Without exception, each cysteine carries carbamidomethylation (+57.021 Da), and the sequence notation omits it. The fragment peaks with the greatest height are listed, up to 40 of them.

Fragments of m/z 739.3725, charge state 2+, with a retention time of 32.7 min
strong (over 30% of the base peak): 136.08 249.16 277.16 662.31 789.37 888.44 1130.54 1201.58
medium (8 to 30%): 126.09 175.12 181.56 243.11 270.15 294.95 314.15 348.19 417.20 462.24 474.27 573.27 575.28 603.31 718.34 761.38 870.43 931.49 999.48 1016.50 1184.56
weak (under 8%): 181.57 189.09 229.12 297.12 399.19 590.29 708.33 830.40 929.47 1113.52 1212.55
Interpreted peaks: 175.12 y1 +R; 474.27 y3 +K[+42.0106]E; 603.31 y4 +E; 718.34 y5 +D; 789.37 y6 +A; 888.44 y7 +V; 1016.50 y8 +Q; 1130.54 y9 +N; 1201.58 y10 +A; 277.16 b2 +YL; 348.19 b3 +A; 462.24 b4 +N; 590.29 b5 +Q; 870.43 y7-18; 999.48 y8-17; 1113.52 y9-17; 1184.56 y10-17; 573.27 b5-17; 249.16 a2; 243.11 int NQ; 314.15 int ANQ; 126.09 imm(K(ac)-17); 136.08 imm(Y)
Matches:
1. YLANQVADEK[+42.0106]ER, 0.99
Mods: acetylation on K10
Precursor mass error: +6.5 ppm
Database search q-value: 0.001
Observed mass: 1476.730 Da
Specificity: one end was not made by the enzyme
Order taken from the database: Y1-L2, K10-E11

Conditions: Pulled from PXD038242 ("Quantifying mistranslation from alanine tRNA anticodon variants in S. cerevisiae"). Derived from Saccharomyces cerevisiae. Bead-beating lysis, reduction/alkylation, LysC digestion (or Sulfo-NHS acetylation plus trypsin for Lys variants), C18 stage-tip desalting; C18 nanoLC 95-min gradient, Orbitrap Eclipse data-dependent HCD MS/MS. Conditions of this sample: material: cells; medium: medium lacking leucine and uracil. Cleaved with trypsin. Instrument and fragmentation method: Orbitrap Eclipse, HCD.